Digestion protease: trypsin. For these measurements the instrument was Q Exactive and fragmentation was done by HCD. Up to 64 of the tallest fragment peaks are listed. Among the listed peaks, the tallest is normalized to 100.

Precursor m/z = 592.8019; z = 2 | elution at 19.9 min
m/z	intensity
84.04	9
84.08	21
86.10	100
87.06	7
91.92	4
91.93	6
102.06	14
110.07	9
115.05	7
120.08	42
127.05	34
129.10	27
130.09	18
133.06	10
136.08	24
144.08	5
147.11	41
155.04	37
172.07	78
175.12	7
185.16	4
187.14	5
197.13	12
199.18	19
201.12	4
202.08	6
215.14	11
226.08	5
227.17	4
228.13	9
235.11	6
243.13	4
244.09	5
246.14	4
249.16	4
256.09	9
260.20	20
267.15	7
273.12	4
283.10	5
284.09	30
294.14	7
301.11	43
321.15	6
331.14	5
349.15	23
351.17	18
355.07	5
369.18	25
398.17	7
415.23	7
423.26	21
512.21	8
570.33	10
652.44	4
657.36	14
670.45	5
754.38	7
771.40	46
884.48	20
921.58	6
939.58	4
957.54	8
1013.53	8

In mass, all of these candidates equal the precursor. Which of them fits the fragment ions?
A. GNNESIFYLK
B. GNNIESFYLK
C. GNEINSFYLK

C fits best. Matches among the b and y ions: 6 for A, 7 for B and 10 for C.

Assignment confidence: near certain
Peak assignments:
| m/z | ion |
|---|---|
| 84.04 | E-H2O immonium |
| 84.08 | K-NH3 immonium |
| 86.10 | L/I immonium |
| 87.06 | N immonium |
| 102.06 | E immonium |
| 120.08 | F immonium |
| 129.10 | y(1)-H2O |
| 130.09 | y(1)-NH3 |
| 136.08 | Y immonium |
| 144.08 | a(2) |
| 147.11 | y(1) |
| 155.04 | b(2)-NH3 |
| 172.07 | b(2) |
| 202.08 | int(NS) |
| 215.14 | int(EI-CO) |
| 226.08 | int(NE-H2O) |
| 228.13 | int(IN) |
| 235.11 | int(SF) |
| 243.13 | int(EI) |
| 244.09 | int(NE) |
| 260.20 | y(2) |
| 273.12 | a(3) |
| 283.10 | b(3)-H2O |
| 284.09 | b(3)-NH3 |
| 301.11 | b(3) |
| 331.14 | int(NSF-H2O) |
| 349.15 | int(NSF) |
| 398.17 | int(SFY) |
| 423.26 | y(3) |
| 512.21 | int(NSFY) |
| 570.33 | y(4) |
| 657.36 | y(5) |
| 754.38 | y(6)-NH3 |
| 771.40 | y(6) |
| 884.48 | y(7) |
| 1013.53 | y(8) |